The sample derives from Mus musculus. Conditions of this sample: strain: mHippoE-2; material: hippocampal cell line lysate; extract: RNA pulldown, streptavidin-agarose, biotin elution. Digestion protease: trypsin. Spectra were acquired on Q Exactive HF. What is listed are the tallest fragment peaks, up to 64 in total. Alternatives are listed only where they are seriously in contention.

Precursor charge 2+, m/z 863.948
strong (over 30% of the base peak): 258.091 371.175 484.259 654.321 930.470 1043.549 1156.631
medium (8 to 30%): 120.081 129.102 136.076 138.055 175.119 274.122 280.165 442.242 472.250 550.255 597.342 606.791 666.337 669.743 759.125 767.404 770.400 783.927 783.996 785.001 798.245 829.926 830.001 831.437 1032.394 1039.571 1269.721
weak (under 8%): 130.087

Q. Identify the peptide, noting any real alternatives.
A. EAPC[Carbamidomethyl]ILIYIPDGHTK 0.99

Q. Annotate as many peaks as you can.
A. 442.242 = y4; 654.321 = y6; 767.404 = y7; 930.470 = y8; 1043.549 = y9; 1156.631 = y10; 1269.721 = y11; 129.102 = y1-H2O; 130.087 = y1-NH3; 258.091 = PC[Carbamidomethyl] internal; 274.122 = C[Carbamidomethyl]I internal; 371.175 = PC[Carbamidomethyl]I internal; 484.259 = PC[Carbamidomethyl]IL internal; 597.342 = PC[Carbamidomethyl]ILI internal; 136.076 = immonium Y

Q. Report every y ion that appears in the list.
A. y4, y6, y7, y8, y9, y10 and y11.

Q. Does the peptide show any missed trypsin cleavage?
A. None present.